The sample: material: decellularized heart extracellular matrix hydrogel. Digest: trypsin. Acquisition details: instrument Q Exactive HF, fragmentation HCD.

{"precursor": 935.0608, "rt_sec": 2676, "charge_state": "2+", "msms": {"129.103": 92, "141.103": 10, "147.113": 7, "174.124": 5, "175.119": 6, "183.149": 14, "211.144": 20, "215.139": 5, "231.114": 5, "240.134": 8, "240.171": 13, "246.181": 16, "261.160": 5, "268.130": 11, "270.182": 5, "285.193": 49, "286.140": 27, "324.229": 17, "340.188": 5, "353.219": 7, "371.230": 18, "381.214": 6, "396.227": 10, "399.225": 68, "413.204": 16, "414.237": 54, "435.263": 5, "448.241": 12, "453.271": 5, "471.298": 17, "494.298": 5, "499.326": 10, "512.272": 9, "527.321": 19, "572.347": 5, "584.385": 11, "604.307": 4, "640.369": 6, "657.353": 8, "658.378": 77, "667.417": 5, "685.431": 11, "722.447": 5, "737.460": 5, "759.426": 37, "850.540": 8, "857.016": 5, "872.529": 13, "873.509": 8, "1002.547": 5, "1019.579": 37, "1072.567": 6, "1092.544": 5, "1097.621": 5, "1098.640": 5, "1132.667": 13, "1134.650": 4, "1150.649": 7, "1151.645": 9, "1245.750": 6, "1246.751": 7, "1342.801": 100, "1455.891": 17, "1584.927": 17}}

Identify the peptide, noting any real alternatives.
#1 (cam)-VKELPLIFITPLSDVK (85%)

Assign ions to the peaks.
129.103 is a1+; 147.113 is y1+; 183.149 is internal LP-CO; 211.144 is internal LP; 215.139 is internal IT; 246.181 is y2+; 261.160 is internal IF; 285.193 is b2+; 324.229 is internal LPL; 340.188 is internal ELP; 353.219 is internal KEL-H2O; 371.230 is internal KEL; 396.227 is b3-H2O+; 399.225 is internal TPLS; 413.204 is internal PLSD; 414.237 is b3+; 448.241 is y4+; 453.271 is internal ELPL; 471.298 is internal PLIF; 499.326 is a4+; 512.272 is internal PLSDV; 527.321 is b4+; 584.385 is internal PLIFI; 640.369 is y6-H2O+; 658.378 is y6+; 685.431 is internal PLIFIT; 737.460 is b6+; 759.426 is y7+; 850.540 is b7+; 857.016 is y15++; 1002.547 is y9-NH3+; 1019.579 is y9+; 1132.667 is y10+; 1245.750 is y11+; 1246.751 is y11+ M+1; 1342.801 is y12+; 1455.891 is y13+; 1584.927 is y14+